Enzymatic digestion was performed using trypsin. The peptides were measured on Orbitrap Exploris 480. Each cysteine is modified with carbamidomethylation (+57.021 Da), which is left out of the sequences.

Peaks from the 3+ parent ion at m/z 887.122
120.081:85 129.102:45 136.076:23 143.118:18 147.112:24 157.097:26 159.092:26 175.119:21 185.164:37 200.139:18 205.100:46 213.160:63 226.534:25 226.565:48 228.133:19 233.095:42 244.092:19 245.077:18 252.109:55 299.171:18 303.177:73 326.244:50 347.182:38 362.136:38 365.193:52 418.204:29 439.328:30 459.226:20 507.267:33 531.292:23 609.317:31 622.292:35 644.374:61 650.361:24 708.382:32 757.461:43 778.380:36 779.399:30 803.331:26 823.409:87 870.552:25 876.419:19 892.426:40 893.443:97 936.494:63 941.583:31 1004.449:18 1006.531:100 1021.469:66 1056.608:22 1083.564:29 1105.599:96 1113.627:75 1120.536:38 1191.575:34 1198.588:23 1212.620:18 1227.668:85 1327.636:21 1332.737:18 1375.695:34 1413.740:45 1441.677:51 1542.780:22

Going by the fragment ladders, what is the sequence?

The precursor at m/z 887.122 with charge 3+ has a neutral mass of 2658.344 Da.

Start at 19.018 (water plus a proton) and follow the y series from the C-terminus:
y1 147.112: +128.094 = K
y ion 650.361: +503.249 = a gap (residues unknown)
y ion 779.399: +129.038 = E
y ion 893.443: +114.044 = N
y ion 1006.531: +113.088 = L/I
y ion 1105.599: +99.068 = V
y ion 1332.737: +227.138 = a gap (could be A + R, or L/I + N, or Q + V, in either order)
Step from the last y ion to MH+: 1326.61 = a gap (residues unknown)

The b-ion series, read from the N-terminus, with a start of 1.007 (one proton):
b2 252.109: +251.102 = a gap (could be H + N, in either order)
b3 365.193: +113.084 = L/I
b5 609.317: +244.124 = a gap (could be F + P, or L/I + M, in either order)
b6 708.382: +99.065 = V
b7 823.409: +115.027 = D
b8 936.494: +113.085 = L/I
b9 1083.564: +147.070 = F
b10 1198.588: +115.024 = D
b11 1327.636: +129.048 = E
b12 1441.677: +114.041 = N

Between the cleavages of b 1441.677 and y 1105.599, by the precursor mass: 113.08 = L/I

From these steps alone: [251.102]L[244.124]VDLFDENLVLNE[503.249]K. Leu and Ile weigh the same, so both are written L.

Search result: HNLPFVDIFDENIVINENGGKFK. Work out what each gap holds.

HN accounts for the 251.102 gap (calc. 251.102).
PF accounts for the 244.124 gap (calc. 244.121).
NGGKF accounts for the 503.249 gap (calc. 503.249).
The whole peptide comes to 2658.344 Da, against 2658.344 measured.

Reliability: 99%
Ions assigned: {"1006.531": "y9", "893.443": "y8", "1105.599": "y10", "823.409": "b7", "120.081": "imm(F)", "936.494": "b8", "252.109": "b2", "365.193": "b3", "1441.677": "b12", "129.102": "y1-H2O", "347.182": "b3-H2O", "708.382": "b6", "609.317": "b5", "779.399": "y7", "1083.564": "b9", "147.112": "y1", "650.361": "y6", "1198.588": "b10", "1327.636": "b11", "459.226": "internal PFVD", "876.419": "y8-NH3", "1332.737": "y12"}
Likely also present: VLIIVGGTQINNDMAVENGVDAGFGR, charge 3, m/z 887.12; its peaks: y1 175.119, b2 213.160, b3 326.244, b4 439.328, y5 507.267, y6 622.292, y8 778.380, y9 892.426, y10 1021.469, y11 1120.536, y12 1191.575